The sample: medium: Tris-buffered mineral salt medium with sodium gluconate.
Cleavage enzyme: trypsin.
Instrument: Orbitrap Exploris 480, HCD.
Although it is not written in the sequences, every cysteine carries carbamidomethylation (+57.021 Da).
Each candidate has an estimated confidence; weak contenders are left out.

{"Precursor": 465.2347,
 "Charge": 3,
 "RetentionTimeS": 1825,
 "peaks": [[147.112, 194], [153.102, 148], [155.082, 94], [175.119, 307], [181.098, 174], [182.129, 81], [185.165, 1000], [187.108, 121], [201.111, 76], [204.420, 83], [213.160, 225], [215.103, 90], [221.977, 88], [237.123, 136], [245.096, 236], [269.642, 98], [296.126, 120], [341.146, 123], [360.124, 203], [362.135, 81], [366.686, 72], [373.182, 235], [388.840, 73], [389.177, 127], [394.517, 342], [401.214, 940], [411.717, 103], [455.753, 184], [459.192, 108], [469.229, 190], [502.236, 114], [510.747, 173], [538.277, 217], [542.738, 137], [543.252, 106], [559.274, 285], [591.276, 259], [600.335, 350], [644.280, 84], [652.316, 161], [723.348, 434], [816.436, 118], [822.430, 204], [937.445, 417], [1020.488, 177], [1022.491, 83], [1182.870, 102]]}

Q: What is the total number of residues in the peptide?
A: Number of residues: 12.

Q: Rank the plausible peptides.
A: {"VLPM[+15.9949]DVANHPER": "secure, 99%"}

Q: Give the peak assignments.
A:
y1	175.12
a2	185.17
int. DV-CO	187.11
y3^2+	201.11
b2	213.16
int. DV	215.10
int. PM[+15.9949]	245.10
y4^2+	269.64
int. PM[+15.9949]D	360.12
y10^3+	394.52
y3	401.21
y7^2+	411.72
int. PM[+15.9949]DV	459.19
y8^2+	469.23
y9-CH4SO^2+	510.75
y4	538.28
y9^2+	542.74
y10-CH4SO^2+	559.27
y10^2+	591.28
y5	652.32
y6	723.35
y7	822.43
y8	937.45
y9-CH4SO	1020.49